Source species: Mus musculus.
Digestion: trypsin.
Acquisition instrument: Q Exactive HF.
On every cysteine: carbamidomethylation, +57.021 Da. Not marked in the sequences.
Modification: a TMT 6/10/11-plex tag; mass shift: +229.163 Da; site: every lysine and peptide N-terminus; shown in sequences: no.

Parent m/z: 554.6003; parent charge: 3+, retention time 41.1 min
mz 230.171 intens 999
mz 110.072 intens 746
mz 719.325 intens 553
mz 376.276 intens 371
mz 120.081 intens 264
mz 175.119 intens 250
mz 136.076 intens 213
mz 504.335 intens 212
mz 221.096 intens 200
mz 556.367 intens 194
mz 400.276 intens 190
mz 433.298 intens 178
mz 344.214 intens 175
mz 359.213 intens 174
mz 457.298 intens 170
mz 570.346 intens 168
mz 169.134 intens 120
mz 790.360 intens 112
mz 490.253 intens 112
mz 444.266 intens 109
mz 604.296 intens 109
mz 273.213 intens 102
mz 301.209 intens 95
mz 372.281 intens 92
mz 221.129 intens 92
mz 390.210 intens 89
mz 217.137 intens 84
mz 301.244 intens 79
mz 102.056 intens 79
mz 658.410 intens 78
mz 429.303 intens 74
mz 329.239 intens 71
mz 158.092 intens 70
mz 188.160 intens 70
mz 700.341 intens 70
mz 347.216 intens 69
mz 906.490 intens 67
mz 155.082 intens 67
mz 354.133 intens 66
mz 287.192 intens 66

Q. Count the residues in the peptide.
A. Residue count: 12.

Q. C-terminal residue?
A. Arginine (R)

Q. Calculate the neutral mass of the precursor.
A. 1660.779 Da [(m/z − 1.00728) × 3].

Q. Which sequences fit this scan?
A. EMNDAATFYTNR (confident, 99%)

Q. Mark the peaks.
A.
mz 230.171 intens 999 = intact tag
mz 110.072 intens 746 = none
mz 719.325 intens 553 = b4
mz 376.276 intens 371 = none
mz 120.081 intens 264 = F immonium
mz 175.119 intens 250 = y1
mz 136.076 intens 213 = Y immonium
mz 504.335 intens 212 = none
mz 221.096 intens 200 = none
mz 556.367 intens 194 = none
mz 400.276 intens 190 = none
mz 433.298 intens 178 = none
mz 344.214 intens 175 = none
mz 359.213 intens 174 = b1
mz 457.298 intens 170 = none
mz 570.346 intens 168 = none
mz 169.134 intens 120 = none
mz 790.360 intens 112 = b5
mz 490.253 intens 112 = b2
mz 444.266 intens 109 = none
mz 604.296 intens 109 = b3
mz 273.213 intens 102 = none
mz 301.209 intens 95 = none
mz 372.281 intens 92 = none
mz 221.129 intens 92 = none
mz 390.210 intens 89 = y3
mz 217.137 intens 84 = none
mz 301.244 intens 79 = none
mz 102.056 intens 79 = E immonium
mz 658.410 intens 78 = none
mz 429.303 intens 74 = none
mz 329.239 intens 71 = none
mz 158.092 intens 70 = y1-NH3
mz 188.160 intens 70 = none
mz 700.341 intens 70 = y5
mz 347.216 intens 69 = none
mz 906.490 intens 67 = none
mz 155.082 intens 67 = none
mz 354.133 intens 66 = none
mz 287.192 intens 66 = none

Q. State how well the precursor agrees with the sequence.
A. Theoretical m/z = 554.5979, thus error = +4.4 ppm.

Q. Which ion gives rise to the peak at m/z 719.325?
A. The signal at m/z 719.325 corresponds to b4, namely the first 4 residues (EMND), charge 1+.

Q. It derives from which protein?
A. Adenylyl cyclase-associated protein 2 (Cap2, Q9CYT6), residues 158 to 169.